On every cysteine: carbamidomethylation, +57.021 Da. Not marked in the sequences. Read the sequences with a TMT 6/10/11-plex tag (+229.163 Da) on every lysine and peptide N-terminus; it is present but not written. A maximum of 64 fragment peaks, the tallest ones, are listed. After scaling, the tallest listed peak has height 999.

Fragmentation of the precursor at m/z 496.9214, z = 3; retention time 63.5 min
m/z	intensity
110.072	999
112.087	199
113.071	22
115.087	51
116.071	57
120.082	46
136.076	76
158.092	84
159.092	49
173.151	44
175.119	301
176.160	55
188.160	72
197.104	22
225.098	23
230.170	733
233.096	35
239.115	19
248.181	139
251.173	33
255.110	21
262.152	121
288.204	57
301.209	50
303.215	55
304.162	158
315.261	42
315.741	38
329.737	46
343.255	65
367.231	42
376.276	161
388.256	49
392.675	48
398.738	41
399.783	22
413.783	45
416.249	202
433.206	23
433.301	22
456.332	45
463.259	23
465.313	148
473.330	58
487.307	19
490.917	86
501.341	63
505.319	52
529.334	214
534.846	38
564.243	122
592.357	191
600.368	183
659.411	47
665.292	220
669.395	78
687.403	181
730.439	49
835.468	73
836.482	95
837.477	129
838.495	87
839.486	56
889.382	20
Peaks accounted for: imm. H 110.072; imm. R-17 112.087; y1-17 158.092; imm. W 159.092; y1 175.119; int SH-28 197.104; int SH 225.098; cleaved tag 230.170; int TM 233.096; int HT 239.115; y2 304.162; a1 388.256; y6-18^2+ 392.675; b1 416.249; y3 433.206; b6^2+ 463.259; p-18^3+ 490.917; a2 501.341; b2 529.334; y4 564.243; b3 600.368; a4 659.411; y5 665.292; b4-18 669.395; b4 687.403; y7 889.382
Peptide: WIASHTMEER
Confidence: 99%
Formula: C62[13C]4H102N17[15N]O19S | Monoisotopic mass: 1487.7394 Da | Precursor mass error: +2.0 ppm | Backbone bonds with an ion: 9 of 9 | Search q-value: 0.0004 | Neutral mass: 1487.742 Da | Order not fixed by the main ion series: none

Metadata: Sample source (organism): Felis catus. Serum proteins reduced (DTT), alkylated (IAA), acetone-precipitated, trypsin-digested, TMT sixplex labelled with pooled internal standard (126); nanoLC C18 120 min gradient on Q Exactive Plus, positive DDA Top8, HCD. Recorded for this sample: material: serum. Digestion: trypsin.